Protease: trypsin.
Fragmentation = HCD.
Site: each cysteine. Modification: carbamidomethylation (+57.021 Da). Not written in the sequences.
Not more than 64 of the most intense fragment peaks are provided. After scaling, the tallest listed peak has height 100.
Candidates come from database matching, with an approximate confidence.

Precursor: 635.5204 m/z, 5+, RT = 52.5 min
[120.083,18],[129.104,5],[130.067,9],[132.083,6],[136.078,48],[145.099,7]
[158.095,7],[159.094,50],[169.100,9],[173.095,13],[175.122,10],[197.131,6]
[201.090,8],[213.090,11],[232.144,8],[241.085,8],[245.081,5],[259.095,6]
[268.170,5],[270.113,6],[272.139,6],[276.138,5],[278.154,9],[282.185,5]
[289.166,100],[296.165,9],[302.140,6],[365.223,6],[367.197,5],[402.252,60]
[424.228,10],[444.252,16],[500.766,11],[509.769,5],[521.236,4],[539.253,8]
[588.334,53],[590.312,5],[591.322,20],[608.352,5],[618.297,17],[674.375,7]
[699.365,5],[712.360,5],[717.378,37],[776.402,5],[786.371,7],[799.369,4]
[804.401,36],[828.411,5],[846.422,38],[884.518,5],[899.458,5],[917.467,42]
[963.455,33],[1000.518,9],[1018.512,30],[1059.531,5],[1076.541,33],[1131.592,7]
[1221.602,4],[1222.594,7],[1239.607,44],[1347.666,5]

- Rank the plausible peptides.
  * KSDLFQEDLYPPTAGPDPALTAEEWLGGR (0.99)

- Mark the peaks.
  [(289.166, "y3+"), (402.252, "y4+"), (588.334, "y5+"), (159.094, "immonium W"), (136.078, "immonium Y"), (1239.607, "b10+"), (917.467, "y8+"), (846.422, "y7+"), (717.378, "y6+"), (1076.541, "b9+"), (963.455, "b8+"), (1018.512, "y9+"), (591.322, "b5+"), (120.083, "immonium F"), (444.252, "b4+"), (173.095, "internal-TA"), (213.090, "internal-PD"), (175.122, "y1+"), (424.228, "internal-PPTAG"), (169.100, "internal-PA"), (296.165, "b5++"), (241.085, "internal-EE-H2O"), (232.144, "y2+"), (201.090, "internal-AE"), (539.253, "internal-PTAGPD"), (158.095, "y1-NH3+"), (1131.592, "y10+"), (145.099, "internal-TA-CO"), (272.139, "y3-NH3+"), (259.095, "internal-EE"), (302.140, "internal-TAE"), (270.113, "internal-GPD"), (245.081, "internal-ED"), (828.411, "y7-H2O+"), (282.185, "internal-PAL"), (276.138, "internal-FQ"), (699.365, "y6-H2O+"), (1221.602, "b10-H2O+")]

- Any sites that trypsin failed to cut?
  The count is 1, after K1.

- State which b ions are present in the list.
  b4, b5, b8, b9 and b10.

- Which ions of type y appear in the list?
  y1, y2, y3, y4, y5, y6, y7, y8, y9 and y10.

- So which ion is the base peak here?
  The ion y3+ accounts for m/z 289.166: the last 3 residues (GGR), charge 1+.